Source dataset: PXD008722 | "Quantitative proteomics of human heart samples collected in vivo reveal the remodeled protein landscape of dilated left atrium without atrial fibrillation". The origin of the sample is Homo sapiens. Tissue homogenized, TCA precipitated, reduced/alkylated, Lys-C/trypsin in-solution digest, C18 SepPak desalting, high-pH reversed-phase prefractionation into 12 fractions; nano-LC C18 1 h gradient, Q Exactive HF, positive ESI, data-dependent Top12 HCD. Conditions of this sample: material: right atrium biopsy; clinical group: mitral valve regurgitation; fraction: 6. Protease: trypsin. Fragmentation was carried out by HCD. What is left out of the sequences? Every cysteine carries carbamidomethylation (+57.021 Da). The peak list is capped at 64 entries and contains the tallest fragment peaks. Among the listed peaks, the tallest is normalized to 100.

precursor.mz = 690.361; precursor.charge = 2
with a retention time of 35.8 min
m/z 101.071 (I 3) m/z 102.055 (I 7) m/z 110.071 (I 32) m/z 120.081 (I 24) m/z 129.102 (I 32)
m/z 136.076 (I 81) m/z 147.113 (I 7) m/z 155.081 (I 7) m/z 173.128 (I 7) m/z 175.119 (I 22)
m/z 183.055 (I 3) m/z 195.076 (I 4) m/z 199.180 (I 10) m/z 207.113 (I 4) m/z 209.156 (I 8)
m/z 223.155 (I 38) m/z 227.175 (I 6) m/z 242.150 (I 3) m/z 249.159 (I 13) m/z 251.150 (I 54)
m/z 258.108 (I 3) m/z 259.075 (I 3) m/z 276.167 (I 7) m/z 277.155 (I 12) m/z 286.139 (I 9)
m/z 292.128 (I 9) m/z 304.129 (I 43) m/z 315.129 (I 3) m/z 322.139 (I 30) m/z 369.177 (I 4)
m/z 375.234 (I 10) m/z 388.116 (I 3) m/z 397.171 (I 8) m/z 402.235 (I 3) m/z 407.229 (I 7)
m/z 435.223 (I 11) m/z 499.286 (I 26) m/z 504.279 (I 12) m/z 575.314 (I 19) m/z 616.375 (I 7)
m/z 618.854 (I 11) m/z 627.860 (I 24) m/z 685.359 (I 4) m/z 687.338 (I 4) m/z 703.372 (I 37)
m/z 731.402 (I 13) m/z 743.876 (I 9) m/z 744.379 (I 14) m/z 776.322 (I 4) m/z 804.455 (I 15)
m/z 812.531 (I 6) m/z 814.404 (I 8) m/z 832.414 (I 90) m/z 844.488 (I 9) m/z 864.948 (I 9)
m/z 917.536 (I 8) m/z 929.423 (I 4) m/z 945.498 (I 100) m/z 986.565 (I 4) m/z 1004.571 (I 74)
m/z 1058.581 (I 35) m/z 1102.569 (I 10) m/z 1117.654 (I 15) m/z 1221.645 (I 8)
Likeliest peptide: ASYLLEQAEVTR 99%
Modifications: none | Molecular formula: C60H98N16O21 | Intensity explained: 52% | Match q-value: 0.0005 | Organism: Homo sapiens | Order taken from the database: A1-S2
Peak labels: y1 175.119; y2 276.167; y3 375.234; y4 504.279; y5 575.314; y6 703.372; y7 832.414; y8 945.498; y9 1058.581; y10 1221.645; b3 322.139; b4 435.223; y6-H2O 685.359; y7-H2O 814.404; b3-H2O 304.129; a4 407.229; int. LL-CO 199.180; int. LL 227.175; int. YL-CO 249.159; int. EQ 258.108; int. YL 277.155; immonium Q 101.071; immonium E 102.055; immonium Y 136.076